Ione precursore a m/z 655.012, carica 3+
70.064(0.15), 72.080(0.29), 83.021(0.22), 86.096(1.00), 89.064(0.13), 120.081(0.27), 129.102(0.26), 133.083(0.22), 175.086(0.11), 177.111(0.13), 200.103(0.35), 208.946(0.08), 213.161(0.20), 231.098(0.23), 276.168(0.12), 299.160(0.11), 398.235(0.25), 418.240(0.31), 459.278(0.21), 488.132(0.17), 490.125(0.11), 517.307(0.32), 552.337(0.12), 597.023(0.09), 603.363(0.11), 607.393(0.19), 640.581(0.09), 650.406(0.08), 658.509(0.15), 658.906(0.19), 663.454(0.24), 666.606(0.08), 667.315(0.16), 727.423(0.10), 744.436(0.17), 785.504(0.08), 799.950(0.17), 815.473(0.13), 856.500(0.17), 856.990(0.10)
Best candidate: FKPEIC[Carbamidomethyl]EMIANLVSVGR (confidence 0.90)
PTMs: carbamidomethylation on C6
Molecular formula: C86H143N23O25S2
Matched intensity: 41%
Protein match: Dynein axonemal heavy chain 8 (DNAH8, F6XL90)
Position in protein: 2853-2869
Measured neutral mass: 1962.014 Da
Stretches of unproven order: F1-K2, P3-I9, S14-R17
Peak identities:
418.24,y4
517.31,y5
744.44,y7
815.47,y8
276.17,b2
667.32,b11^2
398.24,internal-ANLV
70.06,imm(P)
72.08,imm(V)
86.10,imm(L/I)
120.08,imm(F)

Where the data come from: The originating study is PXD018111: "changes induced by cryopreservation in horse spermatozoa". Sample origin: Equus caballus. The study examines how cryopreservation changes the proteome of stallion spermatozoa. It uses a split-sample design: each ejaculate was divided into a fresh aliquot and a frozen-thawed aliquot. Samples were pooled per stallion before LC-MS/MS proteomics. Experimental condition: material: spermatozoa; method: UHPLC-Q-TOF MS/MS, positive mode. The enzyme used for digestion was trypsin. Acquired with CID fragmentation.